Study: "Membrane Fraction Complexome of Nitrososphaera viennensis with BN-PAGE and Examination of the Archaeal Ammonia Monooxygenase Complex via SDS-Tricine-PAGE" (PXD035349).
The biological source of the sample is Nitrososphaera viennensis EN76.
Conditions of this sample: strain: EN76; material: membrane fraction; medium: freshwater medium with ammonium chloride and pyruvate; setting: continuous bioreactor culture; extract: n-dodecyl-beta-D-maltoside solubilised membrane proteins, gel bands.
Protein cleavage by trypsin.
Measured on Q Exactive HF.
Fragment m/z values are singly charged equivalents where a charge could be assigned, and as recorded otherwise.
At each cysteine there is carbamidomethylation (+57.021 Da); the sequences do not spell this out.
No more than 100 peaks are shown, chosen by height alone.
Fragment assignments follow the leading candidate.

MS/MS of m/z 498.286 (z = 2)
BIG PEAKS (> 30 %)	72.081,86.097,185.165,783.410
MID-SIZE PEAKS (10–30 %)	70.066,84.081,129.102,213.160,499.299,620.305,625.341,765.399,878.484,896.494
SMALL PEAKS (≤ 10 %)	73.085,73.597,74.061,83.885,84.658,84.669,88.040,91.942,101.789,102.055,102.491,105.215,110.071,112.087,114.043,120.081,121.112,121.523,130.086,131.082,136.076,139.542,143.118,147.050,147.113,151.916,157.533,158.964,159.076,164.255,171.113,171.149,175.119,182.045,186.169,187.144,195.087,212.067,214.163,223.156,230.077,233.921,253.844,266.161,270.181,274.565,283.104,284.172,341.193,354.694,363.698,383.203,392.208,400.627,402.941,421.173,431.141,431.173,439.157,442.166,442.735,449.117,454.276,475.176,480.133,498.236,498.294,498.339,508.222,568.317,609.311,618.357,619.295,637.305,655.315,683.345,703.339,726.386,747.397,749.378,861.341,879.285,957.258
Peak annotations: 72.081 -> V immonium, 73.085 -> V immonium 13C, 74.061 -> T immonium, 84.081 -> K-NH3 immonium, 86.097 -> L/I immonium, 110.071 -> H immonium, 129.102 -> y1-H2O, 130.086 -> y1-NH3, 131.082 -> int. GT-CO, 143.118 -> int. LG-CO, 147.113 -> y1, 159.076 -> int. GT, 171.113 -> int. LG, 185.165 -> a2, 186.169 -> a2 13C, 195.087 -> int. GH, 213.160 -> b2, 214.163 -> b2 13C, 266.161 -> y2-H2O, 270.181 -> b3, 284.172 -> y2, 341.193 -> y3, 354.694 -> y7-H2O(2+), 363.698 -> y7(2+), 383.203 -> y8-H2O(2+), 392.208 -> y8(2+), 454.276 -> y4, 568.317 -> y5, 625.341 -> y6, 726.386 -> y7, 765.399 -> y8-H2O, 783.410 -> y8, 878.484 -> y9-H2O, 896.494 -> y9
Best match: VLGTGNLGHK (99%)
PTMs: none; Monoisotopic mass: 994.5560 Da; Matched intensity: 66%; Bonds covered: 9 of 9; Organism: Nitrososphaera viennensis; Order not shown by the fragments: none